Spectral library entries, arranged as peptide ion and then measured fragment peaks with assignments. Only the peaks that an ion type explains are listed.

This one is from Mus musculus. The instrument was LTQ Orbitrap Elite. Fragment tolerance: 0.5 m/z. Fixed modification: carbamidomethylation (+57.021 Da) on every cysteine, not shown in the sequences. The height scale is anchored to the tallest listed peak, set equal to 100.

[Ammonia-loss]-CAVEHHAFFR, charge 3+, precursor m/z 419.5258
407.94	100% [y(6)++]
472.46	55% [y(7)++]
348.28	49% [y(8)+++]
469.38	42% [y(3)+]
521.82	42% [y(8)++]
540.32	30% [y(4)+]
339.41	23% [y(5)++]
677.37	16% [y(5)+]
322.14	15% [y(2)+]
359.18	13% [b(6)++]
Assignment confidence: confident

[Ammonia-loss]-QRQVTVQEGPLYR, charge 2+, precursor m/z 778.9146
769.57	100% [precursor-H2O++]
605.36	88% [y(5)+]
952.60	65% [b(8)+]
953.53	23% [b(8)+ iso1]
734.60	21% [y(6)+]
961.50	19% [y(8)+]
823.55	19% [b(7)+]
1062.60	16% [y(9)+]
379.27	11% [b(3)-NH3+]
862.45	11% [y(7)+]
1289.72	10% [y(11)+]
268.29	9% [b(2)+]
Assignment confidence: confident